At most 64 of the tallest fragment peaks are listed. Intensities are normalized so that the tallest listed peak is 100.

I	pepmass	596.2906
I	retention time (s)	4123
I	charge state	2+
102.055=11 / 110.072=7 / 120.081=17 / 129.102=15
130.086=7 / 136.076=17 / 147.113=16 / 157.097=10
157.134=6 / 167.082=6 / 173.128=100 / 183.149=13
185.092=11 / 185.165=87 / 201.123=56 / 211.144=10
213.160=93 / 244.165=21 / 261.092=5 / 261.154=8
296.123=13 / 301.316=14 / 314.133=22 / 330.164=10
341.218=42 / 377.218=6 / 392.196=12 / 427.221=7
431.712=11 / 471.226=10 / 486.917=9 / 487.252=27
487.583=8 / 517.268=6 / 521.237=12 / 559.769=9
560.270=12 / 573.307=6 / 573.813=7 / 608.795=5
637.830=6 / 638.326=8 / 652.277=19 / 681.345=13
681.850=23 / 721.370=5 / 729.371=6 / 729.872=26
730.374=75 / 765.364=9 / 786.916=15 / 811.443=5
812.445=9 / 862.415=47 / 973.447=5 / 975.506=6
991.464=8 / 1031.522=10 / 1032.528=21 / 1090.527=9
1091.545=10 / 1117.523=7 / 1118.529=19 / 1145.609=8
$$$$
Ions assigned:
- 173.128: a2
- 201.123: b2
- 862.415: y7
- 652.277: y5
- 147.113: y1
- 129.102: y1-H2O
- 392.196: y3
- 521.237: y4
- 102.055: imm. E
- 431.712: y7++
- 330.164: b3
- 471.226: int(EPLM)
- 765.364: y6
- 261.154: y2
- 991.464: y8
- 427.221: b4
- 130.086: y1-NH3
- 973.447: y8-H2O
Peptide candidates:
  SLEPLMEMNK - 99%
PTMs: none
Bonds covered: 8 of 9
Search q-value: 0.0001
From protein: Disks large homolog 2 (Dlg2, Q91XM9)
Organism: Mus musculus
Neutral mass: 1190.567 Da

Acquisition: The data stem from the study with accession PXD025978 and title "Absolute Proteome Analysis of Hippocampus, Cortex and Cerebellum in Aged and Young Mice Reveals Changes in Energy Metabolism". Source species: Mus musculus. Sample details: strain: C57BL/10J; extract: SDS lysate, MED FASP LysC and trypsin digest. Protease: trypsin. The spectra come from Q Exactive HF, and fragmentation was by HCD.